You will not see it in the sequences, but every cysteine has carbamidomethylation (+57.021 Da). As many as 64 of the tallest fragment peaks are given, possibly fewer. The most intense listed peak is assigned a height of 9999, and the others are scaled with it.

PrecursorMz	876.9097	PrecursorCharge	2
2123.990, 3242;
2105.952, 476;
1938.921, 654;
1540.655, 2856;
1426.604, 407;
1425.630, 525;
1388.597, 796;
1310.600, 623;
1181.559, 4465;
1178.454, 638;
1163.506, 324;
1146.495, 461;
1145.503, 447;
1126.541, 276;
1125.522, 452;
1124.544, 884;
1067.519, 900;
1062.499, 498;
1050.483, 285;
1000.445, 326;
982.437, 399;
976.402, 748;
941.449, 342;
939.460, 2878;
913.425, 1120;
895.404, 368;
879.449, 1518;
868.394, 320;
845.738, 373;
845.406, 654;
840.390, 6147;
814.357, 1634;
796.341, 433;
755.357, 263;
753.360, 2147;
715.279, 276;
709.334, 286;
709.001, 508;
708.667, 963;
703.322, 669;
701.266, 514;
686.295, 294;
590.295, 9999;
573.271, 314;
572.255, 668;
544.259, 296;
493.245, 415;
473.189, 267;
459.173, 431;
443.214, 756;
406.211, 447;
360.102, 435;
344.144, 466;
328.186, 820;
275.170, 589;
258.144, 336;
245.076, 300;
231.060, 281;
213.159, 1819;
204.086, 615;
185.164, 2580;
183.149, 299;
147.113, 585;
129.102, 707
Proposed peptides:
  VLDDEGGQVSYPSMQK [99%]
Mods: none | Molecular formula: C74H117N19O28S | Calculated monoisotopic mass: 1751.8036 Da | Precursor error: +0.7 ppm | Intensity explained: 74% | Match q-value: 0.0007 | Protein match: Catenin delta-1 (CTNND1, O60716) | Precursor neutral mass: 1751.805 Da | Stretches of unproven order: V1-L2
Ions assigned: 129.10 (y1-18), 147.11 (y1), 185.16 (a2), 213.16 (b2), 231.06 (int DD), 245.08 (int DE), 258.14 (y2-17), 275.17 (y2), 328.19 (b3), 344.14 (int LDD), 360.10 (int DDE), 406.21 (y3), 443.21 (b4), 473.19 (int LDDE), 493.25 (y4), 544.26 (a5), 572.26 (b5), 573.27 (y5-17), 590.30 (y5), 686.30 (b7), 753.36 (y6), 796.34 (b8-18), 814.36 (b8), 840.39 (y7), 868.39 (p-17^2+), 913.43 (b9), 939.46 (y8), 982.44 (b10-18), 1050.48 (y9-17), 1067.52 (y9), 1124.54 (y10), 1145.50 (b11-18), 1146.50 (b11-17), 1181.56 (y11), 1310.60 (y12), 1425.63 (y13), 1540.66 (y14)

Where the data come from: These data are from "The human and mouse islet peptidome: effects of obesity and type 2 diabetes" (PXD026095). Organisms in this study: Homo sapiens and Mus musculus. Enzyme: none (no digestion step). Instrument = Q Exactive.